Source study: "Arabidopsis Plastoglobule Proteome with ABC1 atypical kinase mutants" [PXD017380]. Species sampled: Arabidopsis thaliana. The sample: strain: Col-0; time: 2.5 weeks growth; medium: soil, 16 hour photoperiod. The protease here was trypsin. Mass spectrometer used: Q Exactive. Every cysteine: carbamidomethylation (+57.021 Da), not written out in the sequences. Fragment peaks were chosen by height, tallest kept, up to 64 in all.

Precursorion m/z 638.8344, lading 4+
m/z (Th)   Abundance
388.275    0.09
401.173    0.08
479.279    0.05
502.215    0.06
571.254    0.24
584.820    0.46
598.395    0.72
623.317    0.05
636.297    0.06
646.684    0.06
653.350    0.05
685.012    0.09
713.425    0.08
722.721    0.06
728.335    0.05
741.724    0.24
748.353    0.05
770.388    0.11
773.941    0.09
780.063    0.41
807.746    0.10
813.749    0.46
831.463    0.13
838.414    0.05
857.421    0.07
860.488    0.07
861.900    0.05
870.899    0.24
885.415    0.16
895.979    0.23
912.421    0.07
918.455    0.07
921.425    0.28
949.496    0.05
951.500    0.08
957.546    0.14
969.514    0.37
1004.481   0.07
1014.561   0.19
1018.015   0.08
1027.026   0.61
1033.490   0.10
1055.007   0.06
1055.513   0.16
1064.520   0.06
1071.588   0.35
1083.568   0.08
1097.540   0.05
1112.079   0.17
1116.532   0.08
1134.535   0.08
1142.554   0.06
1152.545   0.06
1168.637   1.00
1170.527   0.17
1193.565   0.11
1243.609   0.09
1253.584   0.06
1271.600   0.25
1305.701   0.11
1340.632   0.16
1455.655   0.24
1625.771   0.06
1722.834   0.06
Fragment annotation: 598.395 (y6), 713.425 (y7 +D), 860.488 (y8 +F), 957.546 (y9 +P), 479.279 (y9++), 1014.561 (y10 +G), 1071.588 (y11 +G), 1168.637 (y12 +P), 584.820 (y12++), 1305.701 (y13 +H), 653.350 (y13++), 773.941 (y15++ +KL), 831.463 (y16++ +D), 895.979 (y17++ +E), 969.514 (y18++ +F), 646.684 (y18+++), 1027.026 (y19++ +D), 685.012 (y19+++), 1083.568 (y20++ +L), 722.721 (y20+++), 1112.079 (y21++ +G), 741.724 (y21+++), 780.063 (y22+++ +N[+0.9840]), 813.749 (y23+++ +T), 1134.535 (b10), 1018.015 (y19-H2O++), 1116.532 (b10-H2O), 838.414 (b16-NH3++), 571.254 (internal PGGPFD)
Matches:
1) ITN[+0.9840]GLDFEDKLHPGGPFDPLGLAK (high, 95%)
PTMs: deamidation on N3
Mass error: +4.9 ppm
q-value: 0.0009
Measured neutral mass: 2551.308 Da
Stretches of unproven order: P19-K24